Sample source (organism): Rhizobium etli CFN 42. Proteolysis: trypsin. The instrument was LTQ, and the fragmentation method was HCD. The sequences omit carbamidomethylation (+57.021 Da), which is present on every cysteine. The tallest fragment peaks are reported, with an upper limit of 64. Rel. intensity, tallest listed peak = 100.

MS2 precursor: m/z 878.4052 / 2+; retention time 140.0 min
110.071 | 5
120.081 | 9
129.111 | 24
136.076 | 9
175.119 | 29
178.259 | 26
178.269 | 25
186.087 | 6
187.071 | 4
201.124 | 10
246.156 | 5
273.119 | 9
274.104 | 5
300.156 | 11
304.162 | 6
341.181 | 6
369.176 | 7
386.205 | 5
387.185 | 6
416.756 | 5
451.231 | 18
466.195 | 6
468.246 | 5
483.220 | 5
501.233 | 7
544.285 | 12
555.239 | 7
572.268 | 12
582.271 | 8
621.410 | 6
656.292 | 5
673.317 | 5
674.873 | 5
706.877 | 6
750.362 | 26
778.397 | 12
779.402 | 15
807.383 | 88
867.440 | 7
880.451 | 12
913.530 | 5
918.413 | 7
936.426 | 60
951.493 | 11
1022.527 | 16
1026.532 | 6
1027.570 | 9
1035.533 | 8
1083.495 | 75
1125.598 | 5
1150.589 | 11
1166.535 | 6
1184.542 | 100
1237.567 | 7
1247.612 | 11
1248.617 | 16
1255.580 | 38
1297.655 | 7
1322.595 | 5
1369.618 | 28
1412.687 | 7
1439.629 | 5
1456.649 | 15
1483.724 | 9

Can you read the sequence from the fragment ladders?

The uncharged mass of the precursor at m/z 878.4052 (2+) is 1754.796 Da.

y series, C-terminal residue first, counted from water plus a proton (19.018):
y1 175.119: +156.101 = R
y2 304.162: +129.043 = E
y3 451.231: +147.069 = F
y4 582.271: +131.040 = M
y6 750.362: +168.091 = possibly A + P (order not shown)
y7 807.383: +57.021 = G
y8 936.426: +129.043 = E
y9 1083.495: +147.069 = F
y10 1184.542: +101.047 = T
y11 1255.580: +71.038 = A
y12 1369.618: +114.038 = N
y13 1456.649: +87.031 = S
Last y ion to whole peptide (MH+): 299.15 = possibly L/I + W (order not shown)

The b ions, taken from the N-terminus, build up from a proton (1.007):
b? 187.071: +186.064 = possibly W, or A + D, or E + G (order not shown)
b? 300.156: +113.085 = L/I
b? 387.185: +87.029 = S
b? 501.233: +114.048 = N
b? 572.268: +71.035 = A
b? 673.317: +101.049 = T

Result: <gap 186.064>LSNATFEG<gap 168.091>MFER, incomplete where a mass is shown. L = Leu or Ile.

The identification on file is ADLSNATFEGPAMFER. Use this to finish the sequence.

186.064: AD, 186.064 by calculation
168.091: PA, 168.090 by calculation
Whole peptide: calculated 1754.793 Da, measured 1754.796.

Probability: 99%
Interpreted peaks: 1184.542 -> y10, 807.383 -> y7, 1083.495 -> y9, 936.426 -> y8, 1255.580 -> y11, 175.119 -> y1, 1369.618 -> y12, 750.362 -> y6, 451.231 -> y3, 1456.649 -> y13, 572.268 -> b6, 300.156 -> b3, 201.124 -> int LS, 273.119 -> int SNA, 120.081 -> imm(F), 582.271 -> y4, 369.176 -> b4-H2O, 1237.567 -> y11-H2O, 555.239 -> b6-NH3, 918.413 -> y8-H2O, 501.233 -> b5, 1166.535 -> y10-H2O, 304.162 -> y2, 387.185 -> b4, 186.087 -> int NA, 1439.629 -> y13-NH3, 656.292 -> b7-NH3, 386.205 -> int LSNA, 483.220 -> b5-H2O, 673.317 -> b7, 187.071 -> b2